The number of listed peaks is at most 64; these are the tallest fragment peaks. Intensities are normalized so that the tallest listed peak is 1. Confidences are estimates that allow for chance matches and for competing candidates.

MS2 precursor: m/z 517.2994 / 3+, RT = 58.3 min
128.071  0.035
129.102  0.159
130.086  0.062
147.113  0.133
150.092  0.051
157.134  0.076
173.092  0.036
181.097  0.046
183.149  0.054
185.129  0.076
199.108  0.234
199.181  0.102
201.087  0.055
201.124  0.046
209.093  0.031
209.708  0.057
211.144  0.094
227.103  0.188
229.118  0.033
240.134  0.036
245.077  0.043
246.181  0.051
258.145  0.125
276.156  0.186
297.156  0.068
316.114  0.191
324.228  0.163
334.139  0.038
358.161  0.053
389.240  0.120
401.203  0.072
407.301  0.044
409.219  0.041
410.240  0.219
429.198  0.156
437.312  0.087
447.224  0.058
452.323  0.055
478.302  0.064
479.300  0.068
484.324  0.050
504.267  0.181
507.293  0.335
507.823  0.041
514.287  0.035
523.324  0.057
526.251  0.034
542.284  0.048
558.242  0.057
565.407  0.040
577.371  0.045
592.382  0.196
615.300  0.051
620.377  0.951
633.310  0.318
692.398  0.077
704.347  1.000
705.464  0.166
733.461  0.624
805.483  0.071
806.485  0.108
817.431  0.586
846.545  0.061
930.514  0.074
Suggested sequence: [Gln->pyro-Glu]-QGKPLLIIAEDIEK (99%)
Formula: C71H120N16O22; Mass error: +0.0 ppm; Cleavages seen: 10 of 13; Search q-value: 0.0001; Taxon: Synechocystis sp.; Precursor neutral mass: 1548.876 Da; Order not shown by the fragments: Q1-K3, P4-L5
Ions assigned: 147.113 is y1, 276.156 is y2, 389.240 is y3, 504.267 is y4, 633.310 is y5, 704.347 is y6, 817.431 is y7, 409.219 is y7++, 930.514 is y8, 297.156 is b3, 507.293 is b5, 620.377 is b6, 733.461 is b7, 846.545 is b8, 129.102 is y1-H2O, 130.086 is y1-NH3, 258.145 is y2-H2O, 615.300 is y5-H2O, 479.300 is a5, 592.382 is a6, 705.464 is a7, 157.134 is int(IA-CO), 173.092 is int(AE-CO), 183.149 is int(PL-CO), 185.129 is int(IA), 201.087 is int(AE), 201.124 is int(DI-CO), 211.144 is int(PL), 229.118 is int(DI), 245.077 is int(ED), 316.114 is int(AED), 324.228 is int(PLL), 358.161 is int(EDI), 429.198 is int(IAED), 437.312 is int(PLLI), 452.323 is int(KPLL)

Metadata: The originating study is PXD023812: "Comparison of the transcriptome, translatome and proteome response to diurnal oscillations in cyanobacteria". The sample under study is from Synechocystis sp. PCC 6803 substr. GT-I. Experimental condition: strain: PCC 6803 substrain GT-I; material: cells; medium: BG-11; setting: turbidostat photobioreactor, artificial day-night light regime, 7% CO2. Enzyme: trypsin. Setup: Q Exactive HF, HCD.